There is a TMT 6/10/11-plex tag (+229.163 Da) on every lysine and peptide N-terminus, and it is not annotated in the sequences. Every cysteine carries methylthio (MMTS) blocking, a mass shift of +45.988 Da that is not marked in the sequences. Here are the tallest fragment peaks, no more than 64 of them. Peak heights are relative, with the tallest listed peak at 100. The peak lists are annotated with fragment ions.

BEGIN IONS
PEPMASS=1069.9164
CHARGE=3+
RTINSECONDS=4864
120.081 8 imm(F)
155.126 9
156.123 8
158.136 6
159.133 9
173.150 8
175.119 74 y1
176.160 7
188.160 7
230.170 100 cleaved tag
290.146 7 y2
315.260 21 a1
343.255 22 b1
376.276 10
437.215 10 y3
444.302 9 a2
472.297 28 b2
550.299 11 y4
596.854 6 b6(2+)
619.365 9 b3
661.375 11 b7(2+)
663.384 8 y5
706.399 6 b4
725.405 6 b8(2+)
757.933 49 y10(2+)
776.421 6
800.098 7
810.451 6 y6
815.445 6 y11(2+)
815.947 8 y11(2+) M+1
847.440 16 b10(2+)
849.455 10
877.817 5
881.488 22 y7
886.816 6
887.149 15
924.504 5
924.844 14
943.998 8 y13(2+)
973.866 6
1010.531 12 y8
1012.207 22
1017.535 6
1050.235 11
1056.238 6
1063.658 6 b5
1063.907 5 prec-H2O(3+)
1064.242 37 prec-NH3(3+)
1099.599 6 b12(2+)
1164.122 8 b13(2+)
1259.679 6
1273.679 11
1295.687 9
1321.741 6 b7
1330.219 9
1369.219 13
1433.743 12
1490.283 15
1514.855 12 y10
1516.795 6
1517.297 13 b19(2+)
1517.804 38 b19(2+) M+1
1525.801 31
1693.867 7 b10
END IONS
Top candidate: IEFSKEQ[Deamidated]QEDFKEAFLLFDR - 0.99
Chemical formula: C140[13C]12H230N29[15N]3O43
Explained intensity: 67%
Bonds covered: 18 of 19
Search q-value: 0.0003
Protein: Myosin light chain 1/3, skeletal muscle isoform (Myl1, P05977)
Order not shown by the fragments: F11-K12

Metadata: organism=Mus musculus. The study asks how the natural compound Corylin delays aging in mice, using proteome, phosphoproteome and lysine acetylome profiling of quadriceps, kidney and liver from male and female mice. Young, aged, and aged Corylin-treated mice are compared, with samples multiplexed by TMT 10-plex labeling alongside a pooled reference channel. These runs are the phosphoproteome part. Sample conditions: strain: C57BL/6J; material: quadriceps muscle; extract: TiO2 phosphopeptide enrichment (acetyl-lysine flow-through); sex: male; mixed groups: young, aged, aged + Corylin, pooled reference. Digested with trypsin. Instrument | Orbitrap Fusion Lumos.